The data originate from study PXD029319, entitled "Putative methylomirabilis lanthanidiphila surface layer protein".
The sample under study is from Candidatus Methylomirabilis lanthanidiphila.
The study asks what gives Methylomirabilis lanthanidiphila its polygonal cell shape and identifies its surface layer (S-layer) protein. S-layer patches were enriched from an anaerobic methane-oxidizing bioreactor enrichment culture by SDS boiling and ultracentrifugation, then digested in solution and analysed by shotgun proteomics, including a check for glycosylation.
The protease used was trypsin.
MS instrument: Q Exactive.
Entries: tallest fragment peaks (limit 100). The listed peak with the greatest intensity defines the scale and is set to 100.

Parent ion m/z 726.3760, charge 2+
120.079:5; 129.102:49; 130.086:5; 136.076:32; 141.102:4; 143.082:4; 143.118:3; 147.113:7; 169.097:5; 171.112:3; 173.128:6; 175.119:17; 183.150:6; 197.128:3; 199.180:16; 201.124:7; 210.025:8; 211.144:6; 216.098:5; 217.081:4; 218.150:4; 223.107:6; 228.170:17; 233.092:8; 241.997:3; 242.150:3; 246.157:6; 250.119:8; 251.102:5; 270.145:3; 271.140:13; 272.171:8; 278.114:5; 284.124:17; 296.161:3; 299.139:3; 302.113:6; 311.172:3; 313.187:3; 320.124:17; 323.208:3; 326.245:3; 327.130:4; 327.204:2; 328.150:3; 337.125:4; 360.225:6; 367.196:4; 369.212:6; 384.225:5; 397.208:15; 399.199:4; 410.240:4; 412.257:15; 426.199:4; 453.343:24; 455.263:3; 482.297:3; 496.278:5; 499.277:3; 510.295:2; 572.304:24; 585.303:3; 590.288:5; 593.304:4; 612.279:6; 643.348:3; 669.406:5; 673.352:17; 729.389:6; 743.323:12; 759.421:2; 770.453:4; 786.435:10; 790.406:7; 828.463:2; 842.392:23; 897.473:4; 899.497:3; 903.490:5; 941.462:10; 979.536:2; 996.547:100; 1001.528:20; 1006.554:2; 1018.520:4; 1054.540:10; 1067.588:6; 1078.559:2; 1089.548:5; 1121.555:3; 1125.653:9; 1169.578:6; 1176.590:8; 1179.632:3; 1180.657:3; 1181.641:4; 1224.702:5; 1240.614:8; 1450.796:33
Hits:
* YSSLSQITPDNVK	0.99
Mods: none
Intensity explained: 27%
Taxon: Candidatus Methylomirabilis
Marked peaks: 147.11: y1 | 360.23: y3 | 572.30: y5 | 673.35: y6 | 786.44: y7 | 1001.53: y9 | 251.10: b2 | 129.10: y1-H2O | 130.09: y1-NH3 | 228.17: y2-H2O | 897.47: y8-NH3 | 233.09: b2-H2O | 320.12: b3-H2O | 223.11: a2 | 136.08: Imm-Y